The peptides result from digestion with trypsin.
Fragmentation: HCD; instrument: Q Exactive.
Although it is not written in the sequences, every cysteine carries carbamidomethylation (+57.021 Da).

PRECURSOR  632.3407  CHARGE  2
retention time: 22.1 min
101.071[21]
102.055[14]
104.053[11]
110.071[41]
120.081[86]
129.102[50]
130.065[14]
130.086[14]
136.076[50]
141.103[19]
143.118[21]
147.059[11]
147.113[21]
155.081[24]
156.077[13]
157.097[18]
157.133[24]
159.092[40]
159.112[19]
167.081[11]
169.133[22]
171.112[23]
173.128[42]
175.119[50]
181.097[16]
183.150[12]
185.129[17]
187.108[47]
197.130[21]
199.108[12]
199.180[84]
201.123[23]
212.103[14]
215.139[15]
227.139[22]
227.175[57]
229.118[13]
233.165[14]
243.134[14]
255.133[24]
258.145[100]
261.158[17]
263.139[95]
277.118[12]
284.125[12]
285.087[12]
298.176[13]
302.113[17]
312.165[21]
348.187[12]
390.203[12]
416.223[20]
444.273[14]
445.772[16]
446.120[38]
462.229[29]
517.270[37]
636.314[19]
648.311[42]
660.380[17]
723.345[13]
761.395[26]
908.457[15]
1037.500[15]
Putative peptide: LLEFLMTSPGR (confident, 99%)
Modifications: none
Formula: C57H94N14O16S
Calculated mass: 1262.6693 Da
Error: -1.9 ppm
Precursor neutral mass: 1262.667 Da
Residues whose order the peaks leave open: S8-G10
Peak identities: 102.055 is E immonium, 104.053 is M immonium, 120.081 is F immonium, 175.119 is y1, 199.180 is a2, 227.175 is b2, 312.165 is y3-NH3, 390.203 is int(LEF), 416.223 is y4, 517.270 is y5, 648.311 is y6, 761.395 is y7, 908.457 is y8, 1037.500 is y9